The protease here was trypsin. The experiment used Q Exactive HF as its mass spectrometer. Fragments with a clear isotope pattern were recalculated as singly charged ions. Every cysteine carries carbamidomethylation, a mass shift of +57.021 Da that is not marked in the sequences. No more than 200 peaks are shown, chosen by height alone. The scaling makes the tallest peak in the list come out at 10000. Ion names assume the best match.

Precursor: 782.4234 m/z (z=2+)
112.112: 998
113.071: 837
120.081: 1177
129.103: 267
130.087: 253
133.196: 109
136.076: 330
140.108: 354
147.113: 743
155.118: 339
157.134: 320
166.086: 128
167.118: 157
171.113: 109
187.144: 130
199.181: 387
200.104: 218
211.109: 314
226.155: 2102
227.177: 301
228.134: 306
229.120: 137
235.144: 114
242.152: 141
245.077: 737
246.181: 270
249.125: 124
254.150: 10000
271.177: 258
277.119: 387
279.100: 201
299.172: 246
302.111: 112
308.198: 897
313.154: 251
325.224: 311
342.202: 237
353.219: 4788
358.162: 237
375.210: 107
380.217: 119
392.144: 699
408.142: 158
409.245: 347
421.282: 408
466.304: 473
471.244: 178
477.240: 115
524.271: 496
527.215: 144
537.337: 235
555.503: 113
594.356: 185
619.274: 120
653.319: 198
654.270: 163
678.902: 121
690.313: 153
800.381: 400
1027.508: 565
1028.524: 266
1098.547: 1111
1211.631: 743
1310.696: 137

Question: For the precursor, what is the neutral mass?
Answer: 1562.832 Da, which is the difference m/z − 1.00728 multiplied by 2.

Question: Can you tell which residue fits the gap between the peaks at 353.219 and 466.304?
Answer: The observed gap, 113.085, agrees with the residue mass of leucine or isoleucine (L/I), 113.084.

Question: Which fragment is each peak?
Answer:
147.113  y1
246.181  y2
409.245  y3
524.271  y4
653.319  y5
800.381  y6
1027.508  y9
1098.547  y10
1211.631  y11
1310.696  y12
140.108  b1
254.150  b2
353.219  b3
466.304  b4
537.337  b5
594.356  b6
129.103  y1-H2O
130.087  y1-NH3
477.240  y8-NH3^2
112.112  a1
226.155  a2
325.224  a3
171.113  internal-AV
200.104  internal-AGA
228.134  internal-GAV
242.152  internal-LAG
245.077  internal-ED
249.125  internal-FE-CO
277.119  internal-FE
279.100  internal-DY
299.172  internal-AGAV
392.144  internal-FED
408.142  internal-EDY
120.081  Imm-F
136.076  Imm-Y

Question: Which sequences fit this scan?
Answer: (+26.02)-LNVLAGAVFEDYVK - 90%

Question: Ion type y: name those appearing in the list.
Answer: y1, y2, y3, y4, y5, y6, y9, y10, y11 and y12.

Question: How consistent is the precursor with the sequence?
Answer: By calculation the m/z is 782.4245, which means an error of -1.4 ppm.

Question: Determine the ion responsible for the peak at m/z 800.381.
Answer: m/z 800.381 is assigned as y6, that is, the last 6 residues (FEDYVK), charge 1+.